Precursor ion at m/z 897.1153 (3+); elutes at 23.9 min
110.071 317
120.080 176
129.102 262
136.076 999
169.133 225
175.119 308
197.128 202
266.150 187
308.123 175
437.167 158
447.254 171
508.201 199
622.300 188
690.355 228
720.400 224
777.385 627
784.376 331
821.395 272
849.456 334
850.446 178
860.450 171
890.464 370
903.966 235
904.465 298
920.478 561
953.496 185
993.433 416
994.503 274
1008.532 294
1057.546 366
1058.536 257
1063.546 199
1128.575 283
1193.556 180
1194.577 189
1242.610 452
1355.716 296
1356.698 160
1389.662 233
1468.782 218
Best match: SGYEAYLVSHNLLNAHAEAVEVFR
Certainty: 99%
Could also be: none in contention
Modified residues: none
Precursor mass error: -2.1 ppm
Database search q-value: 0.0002
Precursor neutral mass: 2688.324 Da
Fragment assignments:
110.071 immonium H
120.080 immonium F
136.076 immonium Y
175.119 y1+
308.123 b3+
437.167 b4+
508.201 b5+
720.400 y6+
849.456 y7+
860.450 y15++
903.966 y16++
904.465 y16++ M+1
920.478 y8+
953.496 y17++
1057.546 y9+
1128.575 y10+
1242.610 y11+
1355.716 y12+
1468.782 y13+

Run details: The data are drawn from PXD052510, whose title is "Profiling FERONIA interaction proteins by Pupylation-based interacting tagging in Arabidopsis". In terms of species, the sample is from Arabidopsis thaliana. The sample: strain: Col-0; extract: anti-FLAG immunoprecipitation of pupylated proteins. Digest: trypsin. Fragment spectra were generated by HCD and measured on Orbitrap Fusion Lumos.